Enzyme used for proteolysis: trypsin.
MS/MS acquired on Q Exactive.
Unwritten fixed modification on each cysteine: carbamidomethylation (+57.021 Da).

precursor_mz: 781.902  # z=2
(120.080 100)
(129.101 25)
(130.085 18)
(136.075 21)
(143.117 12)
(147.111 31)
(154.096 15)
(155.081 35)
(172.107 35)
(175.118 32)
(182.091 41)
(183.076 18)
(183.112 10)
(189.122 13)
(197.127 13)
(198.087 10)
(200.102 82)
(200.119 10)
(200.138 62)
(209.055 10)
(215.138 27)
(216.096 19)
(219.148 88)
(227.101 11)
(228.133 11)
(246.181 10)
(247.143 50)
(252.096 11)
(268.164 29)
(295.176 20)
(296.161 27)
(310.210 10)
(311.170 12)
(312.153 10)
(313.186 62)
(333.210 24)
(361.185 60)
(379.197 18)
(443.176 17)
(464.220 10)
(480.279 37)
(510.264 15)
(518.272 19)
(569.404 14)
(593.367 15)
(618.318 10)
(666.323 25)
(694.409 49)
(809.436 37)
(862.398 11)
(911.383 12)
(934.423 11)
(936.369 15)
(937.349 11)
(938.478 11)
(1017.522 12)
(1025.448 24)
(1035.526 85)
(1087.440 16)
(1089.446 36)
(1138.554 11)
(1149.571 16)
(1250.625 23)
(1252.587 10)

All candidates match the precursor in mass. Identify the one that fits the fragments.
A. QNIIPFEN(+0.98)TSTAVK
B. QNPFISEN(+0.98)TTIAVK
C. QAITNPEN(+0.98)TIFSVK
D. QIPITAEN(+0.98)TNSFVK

C
Counting the matched b and y ions gives 3 for A, 2 for B, 14 for C and 3 for D.

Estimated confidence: 0.99
Explained peaks:
immonium F	120.080
y1-H2O	129.101
y1-NH3	130.085
y1	147.111
a2	172.107
b2-H2O	182.091
b2-NH3	183.076
int(IT-H2O)	197.127
int(TN-H2O)	198.087
b2	200.102
int(IT)	215.138
int(TN)	216.096
int(PE)	227.101
y2	246.181
b3-H2O	295.176
b3-NH3	296.161
b3	313.186
y3	333.210
int(PEN(+0.98)T)	443.176
y4	480.279
b5-H2O	510.264
y9²⁺	518.272
y5	593.367
y6	694.409
y7	809.436
y8	938.478
y9-H2O	1017.522
y9	1035.526
y10	1149.571
y11	1250.625